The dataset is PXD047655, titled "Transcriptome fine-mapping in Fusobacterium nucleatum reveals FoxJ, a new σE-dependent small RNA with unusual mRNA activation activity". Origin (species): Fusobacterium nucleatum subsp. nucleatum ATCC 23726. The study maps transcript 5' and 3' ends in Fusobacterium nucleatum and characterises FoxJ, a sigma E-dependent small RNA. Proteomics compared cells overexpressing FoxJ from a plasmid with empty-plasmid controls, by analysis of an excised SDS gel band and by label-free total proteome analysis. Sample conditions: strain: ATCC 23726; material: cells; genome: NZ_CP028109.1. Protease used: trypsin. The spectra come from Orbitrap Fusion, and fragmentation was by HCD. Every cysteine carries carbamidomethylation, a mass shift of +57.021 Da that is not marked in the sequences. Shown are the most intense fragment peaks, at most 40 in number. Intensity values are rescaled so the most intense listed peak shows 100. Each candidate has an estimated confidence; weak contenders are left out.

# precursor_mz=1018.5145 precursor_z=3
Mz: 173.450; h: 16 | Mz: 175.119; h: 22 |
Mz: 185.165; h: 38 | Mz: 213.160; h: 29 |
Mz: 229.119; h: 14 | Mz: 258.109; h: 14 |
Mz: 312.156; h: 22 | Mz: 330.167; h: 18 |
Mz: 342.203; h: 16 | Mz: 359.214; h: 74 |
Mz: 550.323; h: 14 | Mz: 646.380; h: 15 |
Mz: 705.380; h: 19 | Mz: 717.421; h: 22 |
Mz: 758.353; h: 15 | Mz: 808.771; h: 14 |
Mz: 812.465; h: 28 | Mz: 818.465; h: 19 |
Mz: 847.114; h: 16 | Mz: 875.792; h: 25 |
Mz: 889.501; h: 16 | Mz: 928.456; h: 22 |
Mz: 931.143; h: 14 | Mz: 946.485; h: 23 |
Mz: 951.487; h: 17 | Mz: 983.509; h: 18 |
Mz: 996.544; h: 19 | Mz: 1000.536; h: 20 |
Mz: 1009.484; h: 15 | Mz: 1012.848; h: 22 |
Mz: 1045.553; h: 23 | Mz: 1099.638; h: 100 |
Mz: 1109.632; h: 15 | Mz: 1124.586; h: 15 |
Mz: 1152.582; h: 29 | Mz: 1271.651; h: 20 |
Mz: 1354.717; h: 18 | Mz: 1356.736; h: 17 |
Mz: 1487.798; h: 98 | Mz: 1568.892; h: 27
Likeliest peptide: YVHDN(+0.98)GRLPVPNFSAGGVATPADAALMRR
Probability: 50%
Runners-up: anything else 50%
Precursor neutral mass: 3052.522 Da
Annotation: 175.119: y1, 258.109: int ADA, 359.214: y6(2+), 646.380: y5, 717.421: y6, 931.143: y27(3+), 951.487: y19(2+), 983.509: y9-NH3, 1000.536: y9, 1012.848: prec-NH3(3+), 1124.586: a10, 1152.582: b10